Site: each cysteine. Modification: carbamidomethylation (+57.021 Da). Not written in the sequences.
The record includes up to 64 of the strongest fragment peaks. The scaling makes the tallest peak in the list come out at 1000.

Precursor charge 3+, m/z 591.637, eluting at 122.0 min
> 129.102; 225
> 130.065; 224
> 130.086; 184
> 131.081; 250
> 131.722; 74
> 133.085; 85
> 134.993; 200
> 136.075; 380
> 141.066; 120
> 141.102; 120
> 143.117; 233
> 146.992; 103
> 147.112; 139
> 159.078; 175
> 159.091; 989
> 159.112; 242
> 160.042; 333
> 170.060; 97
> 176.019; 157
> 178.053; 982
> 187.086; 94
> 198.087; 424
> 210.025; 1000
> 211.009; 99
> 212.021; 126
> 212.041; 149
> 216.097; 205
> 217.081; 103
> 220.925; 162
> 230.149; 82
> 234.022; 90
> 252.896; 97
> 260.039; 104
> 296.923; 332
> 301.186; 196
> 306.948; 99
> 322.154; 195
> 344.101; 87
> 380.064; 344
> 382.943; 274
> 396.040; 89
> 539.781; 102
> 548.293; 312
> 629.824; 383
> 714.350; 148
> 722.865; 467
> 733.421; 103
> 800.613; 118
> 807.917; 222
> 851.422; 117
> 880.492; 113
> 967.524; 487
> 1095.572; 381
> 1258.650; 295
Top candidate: ASGLWYQSFLRDTTK (0.99)
Modified residues: none
Elemental formula: C81H121N21O24
Matched intensity: 50%
Peaks accounted for:
* 159.091 = Imm-W
* 967.524 = y8
* 722.865 = y11^2
* 198.087 = b3-H2O
* 629.824 = y10^2
* 1095.572 = y9
* 136.075 = Imm-Y
* 548.293 = y9^2
* 1258.650 = y10
* 131.081 = a2
* 129.102 = y1-H2O
* 807.917 = y13^2
* 216.097 = b3
* 130.086 = y1-NH3
* 159.078 = b2
* 714.350 = y11-NH3^2
* 147.112 = y1
* 141.066 = b2-H2O
* 851.422 = y14^2
* 880.492 = y7
* 733.421 = y6
* 217.081 = DT internal
* 539.781 = y9-NH3^2
* 230.149 = y2-H2O

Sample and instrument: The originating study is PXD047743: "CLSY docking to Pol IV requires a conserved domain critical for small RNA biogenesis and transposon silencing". Sample source (organism): Arabidopsis thaliana. Immunoprecipitation and mass spectrometry of Pol IV complexes from Arabidopsis flowers. NRPD1-3xFLAG variants (wild type, CYC to AAA, YPMF to AAAA) were expressed in nrpd1-3 mutants to test association with CLSY proteins. Non-transgenic wild type controls were used for CLSY IPs. The sample: material: flowers, immunoprecipitated. Proteolysis was carried out with trypsin. Acquired on Q Exactive.